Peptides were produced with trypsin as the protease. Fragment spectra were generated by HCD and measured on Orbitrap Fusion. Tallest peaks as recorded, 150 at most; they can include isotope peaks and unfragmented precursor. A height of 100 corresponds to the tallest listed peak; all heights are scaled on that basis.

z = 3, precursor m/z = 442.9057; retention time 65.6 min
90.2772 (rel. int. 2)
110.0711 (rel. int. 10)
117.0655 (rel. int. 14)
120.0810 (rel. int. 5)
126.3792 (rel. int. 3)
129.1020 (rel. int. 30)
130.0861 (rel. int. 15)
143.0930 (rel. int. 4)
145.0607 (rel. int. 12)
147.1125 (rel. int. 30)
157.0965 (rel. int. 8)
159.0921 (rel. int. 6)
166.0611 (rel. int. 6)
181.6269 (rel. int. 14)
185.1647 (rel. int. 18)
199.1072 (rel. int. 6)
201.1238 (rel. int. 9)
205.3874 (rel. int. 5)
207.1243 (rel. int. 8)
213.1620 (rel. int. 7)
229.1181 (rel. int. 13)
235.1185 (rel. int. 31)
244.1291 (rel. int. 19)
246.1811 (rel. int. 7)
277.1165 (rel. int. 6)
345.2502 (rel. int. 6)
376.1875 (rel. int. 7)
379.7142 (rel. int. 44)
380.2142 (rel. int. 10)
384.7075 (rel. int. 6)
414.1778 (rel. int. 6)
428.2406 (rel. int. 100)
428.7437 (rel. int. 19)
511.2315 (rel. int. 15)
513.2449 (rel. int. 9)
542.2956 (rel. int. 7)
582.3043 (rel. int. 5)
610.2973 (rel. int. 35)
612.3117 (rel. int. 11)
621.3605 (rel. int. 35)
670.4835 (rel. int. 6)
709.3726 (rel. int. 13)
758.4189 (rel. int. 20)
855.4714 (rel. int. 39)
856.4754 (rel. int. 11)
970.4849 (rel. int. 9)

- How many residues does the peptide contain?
  Its length is 12 residues.

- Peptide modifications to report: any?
  Nope.

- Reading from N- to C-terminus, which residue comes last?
  K, that is, lysine.

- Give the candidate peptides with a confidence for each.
  SGVIDPHFEVVK
Chance of being right: 99%

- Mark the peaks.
  y(1) +K at 147.11; y(2) +V at 246.18; y(3) +V at 345.25; y(5) +FE at 621.36; y(6) +H at 758.42; y(6)^2 at 379.71; y(7) +P at 855.47; y(7)^2 at 428.24; y(9)^2 +ID at 542.30; b(2) +SG at 145.06; b(3) +V at 244.13; y(1)-H2O at 129.10; y(1)-NH3 at 130.09; a(2) at 117.07; GV internal at 157.10; ID-CO internal at 201.12; PH-CO internal at 207.12; ID internal at 229.12; PH internal at 235.12; FE internal at 277.12; FEV internal at 376.19; HFE internal at 414.18; PHFE internal at 511.23; HFEV internal at 513.24; PHFEV internal at 610.30; H immonium at 110.07; F immonium at 120.08; y(6)^2 13C at 380.21; y(7)^2 13C at 428.74; y(7) 13C at 856.48

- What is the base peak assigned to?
  That peak, m/z 428.2406, is y(7)^2: the last 7 residues (PHFEVVK), charge 2+.

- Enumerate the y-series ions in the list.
  y1, y2, y3, y5, y6, y7 and y9.

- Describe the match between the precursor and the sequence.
  Compared with the calculated m/z (442.9066), the error amounts to -2.0 ppm.